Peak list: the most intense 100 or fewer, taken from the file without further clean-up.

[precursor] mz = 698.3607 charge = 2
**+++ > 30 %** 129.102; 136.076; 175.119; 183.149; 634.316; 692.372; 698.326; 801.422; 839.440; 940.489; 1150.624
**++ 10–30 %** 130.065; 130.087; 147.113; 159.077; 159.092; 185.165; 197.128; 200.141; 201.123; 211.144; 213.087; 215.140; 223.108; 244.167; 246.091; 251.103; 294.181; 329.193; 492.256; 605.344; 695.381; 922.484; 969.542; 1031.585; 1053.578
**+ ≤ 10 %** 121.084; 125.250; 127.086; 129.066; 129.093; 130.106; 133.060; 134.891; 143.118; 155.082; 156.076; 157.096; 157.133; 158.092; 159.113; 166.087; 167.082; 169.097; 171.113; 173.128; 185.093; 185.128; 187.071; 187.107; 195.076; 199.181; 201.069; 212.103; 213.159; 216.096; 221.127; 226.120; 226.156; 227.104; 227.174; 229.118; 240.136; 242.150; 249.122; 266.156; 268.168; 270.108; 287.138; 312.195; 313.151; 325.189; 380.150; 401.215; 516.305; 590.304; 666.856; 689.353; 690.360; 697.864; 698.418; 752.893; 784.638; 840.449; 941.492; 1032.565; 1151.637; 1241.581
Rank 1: MNPITFSIYPGR
Confidence in the match: 0.99
Calculated monoisotopic mass: 1394.7017 Da
Bond coverage: 9 of 11
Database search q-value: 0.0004
Labelled peaks:
136.076	immonium Y
158.092	y1-NH3+
175.119	y1+
246.091	b2+
325.189	internal-NPI
329.193	y3+
492.256	y4+
605.344	y5+
689.353	precursor-H2O++
692.372	y6+
839.440	y7+
840.449	y7+ isotope
922.484	y8-H2O+
940.489	y8+
941.492	y8+ isotope
1053.578	y9+
1150.624	y10+
1151.637	y10+ isotope

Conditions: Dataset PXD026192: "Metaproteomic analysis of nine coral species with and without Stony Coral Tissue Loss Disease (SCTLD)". The sample: organism: Pseudodiploria strigosa; material: coral nubbin (tissue with skeleton). The proteins had been digested by trypsin. Mass spectrometer: Orbitrap Fusion Lumos.